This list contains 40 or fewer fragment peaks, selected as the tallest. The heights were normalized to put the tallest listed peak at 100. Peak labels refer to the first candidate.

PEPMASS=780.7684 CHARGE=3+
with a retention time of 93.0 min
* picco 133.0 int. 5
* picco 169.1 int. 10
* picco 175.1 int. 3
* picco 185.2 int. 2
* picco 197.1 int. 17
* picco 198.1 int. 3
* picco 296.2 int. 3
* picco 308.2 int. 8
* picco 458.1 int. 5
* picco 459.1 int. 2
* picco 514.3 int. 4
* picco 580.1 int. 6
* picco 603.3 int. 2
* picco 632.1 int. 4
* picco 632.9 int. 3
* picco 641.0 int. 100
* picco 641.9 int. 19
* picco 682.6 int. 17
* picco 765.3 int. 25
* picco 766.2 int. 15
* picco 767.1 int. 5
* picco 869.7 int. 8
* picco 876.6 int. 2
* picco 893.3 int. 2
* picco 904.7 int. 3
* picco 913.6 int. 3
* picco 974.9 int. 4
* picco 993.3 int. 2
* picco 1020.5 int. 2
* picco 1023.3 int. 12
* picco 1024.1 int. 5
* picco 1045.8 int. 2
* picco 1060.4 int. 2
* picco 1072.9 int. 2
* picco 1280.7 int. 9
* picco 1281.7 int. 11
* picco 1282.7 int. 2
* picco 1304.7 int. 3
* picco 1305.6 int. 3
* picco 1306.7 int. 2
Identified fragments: y1 +R = 175.1, y4 +ILL = 514.3, y11 = 1280.7, y11²⁺ = 641.0, y15²⁺ = 869.7, y15³⁺ = 580.1, y18²⁺ +PPI = 1023.3, y18³⁺ = 682.6, b2 +PV = 197.1, b3 +V = 296.2, b6 +PPI = 603.3, b10 = 1060.4, a2 = 169.1
Possible identities:
1. PVVPPIPMNDPPPGFRDILLR (confidence 90%)
Chemical formula: C109H174N28O27S; Theoretical neutral mass: 2339.2824 Da; Cleavages seen: 6 of 20; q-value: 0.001

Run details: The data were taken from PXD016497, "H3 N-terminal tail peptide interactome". Source organism: Xenopus laevis. Protein cleavage by trypsin. Measured on Orbitrap Fusion (HCD). The fragment scans are low resolution (about ±0.5 m/z).